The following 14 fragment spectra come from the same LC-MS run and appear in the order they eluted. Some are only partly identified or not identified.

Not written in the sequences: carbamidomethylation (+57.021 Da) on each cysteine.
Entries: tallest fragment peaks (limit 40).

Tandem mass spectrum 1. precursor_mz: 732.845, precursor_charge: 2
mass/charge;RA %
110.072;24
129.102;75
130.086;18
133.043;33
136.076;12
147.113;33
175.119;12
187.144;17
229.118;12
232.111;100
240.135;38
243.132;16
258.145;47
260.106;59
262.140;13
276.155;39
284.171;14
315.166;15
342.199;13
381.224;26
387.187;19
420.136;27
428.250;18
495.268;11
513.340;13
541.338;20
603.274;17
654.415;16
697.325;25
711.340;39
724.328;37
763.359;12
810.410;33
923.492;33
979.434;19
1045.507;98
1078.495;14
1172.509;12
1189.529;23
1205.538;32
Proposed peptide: (+43.01)-TLEVTDRESDEK
Probability correct: 90%
Molecular formula: C58H97N17O27; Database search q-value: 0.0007
Matched peaks: y1-H2O at 129.102; b2 at 258.145; y2 at 276.155; b2-H2O at 240.135; precursor-NH3++ at 724.328; y1 at 147.113; b10 at 1189.529; y8 at 979.434; b3 at 387.187; y1-NH3 at 130.086; y9 at 1078.495; LEV internal at 342.199; y6 at 763.359; b10-NH3 at 1172.509

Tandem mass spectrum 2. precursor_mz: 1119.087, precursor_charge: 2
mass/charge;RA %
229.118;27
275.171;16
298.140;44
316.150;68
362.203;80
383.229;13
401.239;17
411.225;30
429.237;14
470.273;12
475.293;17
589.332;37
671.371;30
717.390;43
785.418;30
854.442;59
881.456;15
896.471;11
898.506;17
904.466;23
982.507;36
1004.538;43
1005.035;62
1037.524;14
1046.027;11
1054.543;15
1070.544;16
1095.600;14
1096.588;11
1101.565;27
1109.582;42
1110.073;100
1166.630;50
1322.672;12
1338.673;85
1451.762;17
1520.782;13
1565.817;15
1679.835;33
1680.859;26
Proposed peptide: LDSLKNNIGDALQHQNISGAK via the M+1 peak
Probability correct: 99%
Molecular formula: C94H158N30O33; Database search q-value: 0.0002
Matched peaks: precursor-NH3++ at 1110.073; y13 at 1338.673; y4 at 362.203; b3 at 316.150; y19++ isotope at 1005.035; y8 at 854.442; y11 at 1166.630; b3-H2O at 298.140; y7 at 717.390; y19++ at 1004.538; precursor-H2O++ at 1109.582; y6 at 589.332; y9 at 982.507; y16 at 1679.835; b6 at 671.371; b4-H2O at 411.225; b7 at 785.418; b2 at 229.118; y17++ at 904.466; y14 at 1451.762; b8 at 898.506; y5 at 475.293; a4 at 401.239; b10 at 1070.544; y3 at 275.171; b16++ at 881.456; y15 at 1565.817; b4 at 429.237; y10 at 1095.600; LKNN internal at 470.273

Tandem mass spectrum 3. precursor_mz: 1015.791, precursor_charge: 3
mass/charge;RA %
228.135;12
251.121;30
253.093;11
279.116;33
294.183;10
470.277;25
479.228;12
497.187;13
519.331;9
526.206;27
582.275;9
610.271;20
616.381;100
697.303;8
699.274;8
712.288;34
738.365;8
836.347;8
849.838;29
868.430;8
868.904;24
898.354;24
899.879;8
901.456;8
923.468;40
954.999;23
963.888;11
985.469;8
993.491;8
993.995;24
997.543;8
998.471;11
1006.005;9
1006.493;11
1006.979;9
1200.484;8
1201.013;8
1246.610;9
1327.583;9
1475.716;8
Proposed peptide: MFISDHEGHDNGTQEVEEEGWPPFKK via the M+2 peak
Probability correct: 85%
Molecular formula: C134H191N35O45S; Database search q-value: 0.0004
Matched peaks: y5 at 616.381; b13-H2O++ at 712.288; b2 at 279.116; a2 at 251.121; b15++ at 849.838; PPFK internal at 470.277; b4 at 479.228; b17++ at 963.888; y10 at 1246.610; y4 at 519.331

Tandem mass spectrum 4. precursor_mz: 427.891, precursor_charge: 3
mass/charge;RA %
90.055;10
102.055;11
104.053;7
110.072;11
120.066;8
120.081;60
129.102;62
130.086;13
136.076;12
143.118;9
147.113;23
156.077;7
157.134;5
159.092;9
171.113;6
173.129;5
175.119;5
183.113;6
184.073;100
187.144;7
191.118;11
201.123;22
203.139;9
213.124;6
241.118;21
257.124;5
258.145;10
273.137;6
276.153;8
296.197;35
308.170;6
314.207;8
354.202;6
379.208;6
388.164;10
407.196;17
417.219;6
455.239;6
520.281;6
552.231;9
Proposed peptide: AFKDLDALMEK via the M+1 peak
Probability correct: 90%
Molecular formula: C57H93N13O18S; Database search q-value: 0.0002
Matched peaks: y1-H2O at 129.102; imm(F) at 120.081; y1 at 147.113; y3 at 407.196; y1-NH3 at 130.086; a2 at 191.118; imm(E) at 102.055; y2-H2O at 258.145; y2 at 276.153; imm(M) at 104.053; y4 at 520.281

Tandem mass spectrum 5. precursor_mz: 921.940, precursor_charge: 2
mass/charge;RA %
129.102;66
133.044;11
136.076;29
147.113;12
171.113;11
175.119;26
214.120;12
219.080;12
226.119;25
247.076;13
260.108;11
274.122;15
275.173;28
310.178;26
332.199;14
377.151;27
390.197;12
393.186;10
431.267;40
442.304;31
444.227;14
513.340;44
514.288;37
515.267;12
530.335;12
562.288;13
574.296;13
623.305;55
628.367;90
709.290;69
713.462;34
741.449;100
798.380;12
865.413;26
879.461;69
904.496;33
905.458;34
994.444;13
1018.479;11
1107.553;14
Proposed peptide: GIICYQLENQPSEYK via the M+1 peak
Probability correct: 98%
Molecular formula: C81H124N20O27S; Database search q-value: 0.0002
Matched peaks: y1-H2O at 129.102; y5 at 623.305; imm(Y) at 136.076; y7 at 865.413; y2 at 310.178; y9 at 1107.553; b4 at 444.227; y8 at 994.444; y1 at 147.113; b2 at 171.113; imm(C(cam)) at 133.044

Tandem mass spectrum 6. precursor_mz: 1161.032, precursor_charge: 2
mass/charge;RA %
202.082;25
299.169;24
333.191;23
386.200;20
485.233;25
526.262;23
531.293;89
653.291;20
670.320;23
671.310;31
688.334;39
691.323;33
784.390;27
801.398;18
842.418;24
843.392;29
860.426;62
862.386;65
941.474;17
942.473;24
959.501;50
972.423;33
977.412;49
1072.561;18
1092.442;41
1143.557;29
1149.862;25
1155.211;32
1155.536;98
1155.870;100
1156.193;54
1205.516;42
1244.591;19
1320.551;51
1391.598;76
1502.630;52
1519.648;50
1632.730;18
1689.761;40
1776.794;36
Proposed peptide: ALNSSASGIQADLDDGNCPTWK via the M+1 peak
Probability correct: 99%
Molecular formula: C96H150N28O37S; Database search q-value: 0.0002
Matched peaks: y4 at 531.293; y12 at 1391.598; y7 at 862.386; y13-NH3 at 1502.630; y11 at 1320.551; y13 at 1519.648; y8 at 977.412; y10 at 1205.516; y9 at 1092.442; y15 at 1689.761; b8 at 688.334; y16 at 1776.794; y5 at 691.323; b9-NH3 at 784.390; NS internal at 202.082; b3 at 299.169; y2 at 333.191; b8-H2O at 670.320; b6-H2O at 526.262; b4 at 386.200; b9 at 801.398; y14 at 1632.730

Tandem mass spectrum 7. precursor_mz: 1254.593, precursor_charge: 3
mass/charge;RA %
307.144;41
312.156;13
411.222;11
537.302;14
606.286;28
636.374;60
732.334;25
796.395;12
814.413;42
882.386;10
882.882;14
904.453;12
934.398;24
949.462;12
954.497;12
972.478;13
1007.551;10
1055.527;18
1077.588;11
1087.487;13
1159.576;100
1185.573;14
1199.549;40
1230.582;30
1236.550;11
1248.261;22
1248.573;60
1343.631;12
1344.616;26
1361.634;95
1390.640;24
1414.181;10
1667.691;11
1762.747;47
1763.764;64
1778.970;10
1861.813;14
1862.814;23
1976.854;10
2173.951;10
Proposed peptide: KNDCTLSDNSLLPKPVDVPCDCAPGTGLQGLECK via the M+3 peak
Probability correct: 90%
Molecular formula: C155H256N44O56S4; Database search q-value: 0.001
Matched peaks: y11 at 1159.576; b12 at 1361.634; y16 isotope at 1763.764; b11 at 1248.573; PKPVDV internal at 636.374; y16 at 1762.747; y2 at 307.144; y22++ at 1199.549; y5 at 606.286; b12-NH3 at 1344.616; b6 at 732.334; y13 at 1390.640; b8 at 934.398; y17 isotope at 1862.814; PKPVD internal at 537.302; y17 at 1861.813; PVD internal at 312.156; b17++ at 949.462; b12-H2O at 1343.631; y8 at 904.453; PVDV internal at 411.222; y18 at 1976.854

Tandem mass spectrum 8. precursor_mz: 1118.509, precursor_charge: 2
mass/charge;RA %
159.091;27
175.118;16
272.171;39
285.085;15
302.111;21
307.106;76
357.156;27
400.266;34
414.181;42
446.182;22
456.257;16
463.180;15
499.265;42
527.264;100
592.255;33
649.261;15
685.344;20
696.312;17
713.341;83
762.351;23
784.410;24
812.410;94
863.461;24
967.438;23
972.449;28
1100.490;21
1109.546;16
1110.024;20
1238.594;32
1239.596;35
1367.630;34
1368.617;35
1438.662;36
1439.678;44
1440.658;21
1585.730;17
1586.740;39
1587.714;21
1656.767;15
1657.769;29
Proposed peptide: WDFEAFAESCQGSYGVKPR via the M+2 peak
Probability correct: 99%
Molecular formula: C100H140N26O31S; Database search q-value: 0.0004
Matched peaks: y13 isotope at 1439.678; y2 at 272.171; y14 isotope at 1586.740; y13 at 1438.662; y11 isotope at 1239.596; y3 at 400.266; y12 at 1367.630; y11 at 1238.594; y15 isotope at 1657.769; imm(W) at 159.091; y8 at 863.461; b2 at 302.111; y14 at 1585.730; y1 at 175.118; b5 at 649.261; DFEA internal at 463.180; y15 at 1656.767

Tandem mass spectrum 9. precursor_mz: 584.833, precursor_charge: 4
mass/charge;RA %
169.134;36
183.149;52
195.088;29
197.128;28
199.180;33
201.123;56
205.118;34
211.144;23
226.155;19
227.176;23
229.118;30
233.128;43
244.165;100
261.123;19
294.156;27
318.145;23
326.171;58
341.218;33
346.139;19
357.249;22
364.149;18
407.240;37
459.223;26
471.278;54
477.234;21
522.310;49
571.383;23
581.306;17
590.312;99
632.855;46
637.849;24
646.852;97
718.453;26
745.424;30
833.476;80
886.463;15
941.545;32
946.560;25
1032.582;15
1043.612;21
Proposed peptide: not identified

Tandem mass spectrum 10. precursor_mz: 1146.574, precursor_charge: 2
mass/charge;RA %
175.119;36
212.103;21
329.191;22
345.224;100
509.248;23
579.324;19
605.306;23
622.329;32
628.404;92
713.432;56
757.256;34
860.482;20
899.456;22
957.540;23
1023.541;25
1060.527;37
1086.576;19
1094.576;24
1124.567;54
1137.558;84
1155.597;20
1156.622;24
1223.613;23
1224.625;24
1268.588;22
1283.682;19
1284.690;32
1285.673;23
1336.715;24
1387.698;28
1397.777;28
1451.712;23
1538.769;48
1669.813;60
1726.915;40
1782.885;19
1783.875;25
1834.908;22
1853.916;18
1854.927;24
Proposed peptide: EGFTEPTMIQAQ(+0.98)GWPVALTGR via the M+2 peak
Probability correct: 30%
Alternatives: NSKM(+15.99)MVAVYGTAGIVYREMR, probability 10%
Matched peaks (first sequence): y7 at 713.432; y16 at 1726.915; y1 at 175.119; y12 at 1284.690; y13 at 1397.777; y11 at 1156.622

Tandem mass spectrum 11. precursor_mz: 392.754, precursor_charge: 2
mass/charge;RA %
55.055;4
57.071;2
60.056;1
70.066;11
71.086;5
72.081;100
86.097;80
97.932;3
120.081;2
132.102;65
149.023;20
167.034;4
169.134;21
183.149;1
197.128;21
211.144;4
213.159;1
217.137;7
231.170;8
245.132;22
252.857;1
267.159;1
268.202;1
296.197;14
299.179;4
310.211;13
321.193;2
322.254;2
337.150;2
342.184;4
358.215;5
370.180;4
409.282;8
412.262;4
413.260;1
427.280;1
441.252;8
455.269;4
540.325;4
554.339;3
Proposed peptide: no confident match

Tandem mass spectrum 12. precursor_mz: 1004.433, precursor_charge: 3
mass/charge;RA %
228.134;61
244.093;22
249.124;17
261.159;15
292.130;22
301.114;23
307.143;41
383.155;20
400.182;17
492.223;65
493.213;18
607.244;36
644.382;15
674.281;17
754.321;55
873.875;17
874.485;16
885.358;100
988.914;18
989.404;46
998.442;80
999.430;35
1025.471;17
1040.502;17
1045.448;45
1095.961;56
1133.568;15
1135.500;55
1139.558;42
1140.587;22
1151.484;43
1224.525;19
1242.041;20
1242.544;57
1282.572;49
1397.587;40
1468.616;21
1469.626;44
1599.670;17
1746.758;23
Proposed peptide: LNGDQYQTLDDFMADFHLMFDNACK via the M+2 peak
Probability correct: 95%
Molecular formula: C131H189N33O43S3; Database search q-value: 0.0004
Matched peaks: y7 at 885.358; y8 at 998.442; y4 at 492.223; b2 at 228.134; y18++ at 1095.961; y6 at 754.321; y9 at 1135.500; y10 at 1282.572; y17++ at 1045.448; y12 isotope at 1469.626; y19-NH3++ at 1151.484; y2 at 307.143; y11 at 1397.587; y5 at 607.244; GDQ internal at 301.114; y14 at 1746.758; QY internal at 292.130; DQ internal at 244.093; y12 at 1468.616; b4-NH3 at 383.155; y16++ at 988.914; y13 at 1599.670; b6-NH3 at 674.281; y14++ at 873.875; b4 at 400.182

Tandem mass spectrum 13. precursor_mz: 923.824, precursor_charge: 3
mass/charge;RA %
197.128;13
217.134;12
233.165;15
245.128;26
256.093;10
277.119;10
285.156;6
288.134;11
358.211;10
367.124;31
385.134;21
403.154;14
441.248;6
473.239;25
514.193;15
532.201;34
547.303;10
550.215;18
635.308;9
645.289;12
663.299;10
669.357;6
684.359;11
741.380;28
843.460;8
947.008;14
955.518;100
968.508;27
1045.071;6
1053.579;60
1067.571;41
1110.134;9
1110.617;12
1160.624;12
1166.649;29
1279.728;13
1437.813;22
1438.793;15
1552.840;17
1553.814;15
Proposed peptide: EDGTFIPVPFIDGTLVVNIGHLMQR via the M+1 peak
Probability correct: 99%
Molecular formula: C126H198N32O36S; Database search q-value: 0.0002
Matched peaks: y17++ at 955.518; y19++ at 1053.579; y9 at 1067.571; b5-H2O at 532.201; y10 at 1166.649; y6 at 741.380; y8 at 968.508; PF internal at 245.128; PFID internal at 473.239; y13 at 1437.813; b4-H2O at 385.134; b5 at 550.215; y14 at 1552.840; y17-NH3++ at 947.008; y11 at 1279.728; PV internal at 197.128; b6-H2O at 645.289; PF-CO internal at 217.134; y5 at 684.359; y4 at 547.303; FIP internal at 358.211; b6 at 663.299; a6 at 635.308; y20++ at 1110.134; PVPF internal at 441.248; NIG internal at 285.156; y19-NH3++ at 1045.071; PVPFID internal at 669.357

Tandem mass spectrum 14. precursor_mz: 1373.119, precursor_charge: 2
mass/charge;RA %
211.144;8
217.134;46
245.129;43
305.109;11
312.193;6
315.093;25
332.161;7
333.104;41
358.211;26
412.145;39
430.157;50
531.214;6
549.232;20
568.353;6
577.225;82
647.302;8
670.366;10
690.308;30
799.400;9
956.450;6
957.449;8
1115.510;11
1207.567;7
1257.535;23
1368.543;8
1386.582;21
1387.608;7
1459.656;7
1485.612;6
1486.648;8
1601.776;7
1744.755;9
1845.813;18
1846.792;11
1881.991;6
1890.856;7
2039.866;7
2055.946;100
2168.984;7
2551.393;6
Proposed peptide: (+43.01)-SDSPFLPITCVVEGNETDDFNKAF
Probability correct: 40%
Matched peaks: y18 at 2055.946; b5 at 577.225; b4 at 430.157; PF-CO internal at 217.134; PF internal at 245.129; b3 at 333.104; b4-H2O at 412.145; b6 at 690.308; PFL internal at 358.211; b3-H2O at 315.093; y11 at 1257.535; y12 at 1386.582; a5 at 549.232; y16 at 1845.813; a3 at 305.109; y15 at 1744.755; LP internal at 211.144; y8 at 957.449; y19 at 2168.984; SPF internal at 332.161; PIT internal at 312.193; PFLPI internal at 568.353

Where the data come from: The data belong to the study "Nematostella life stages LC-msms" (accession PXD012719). The sample originates from Nematostella vectensis. Digested with trypsin. Acquisition: HCD on Q Exactive.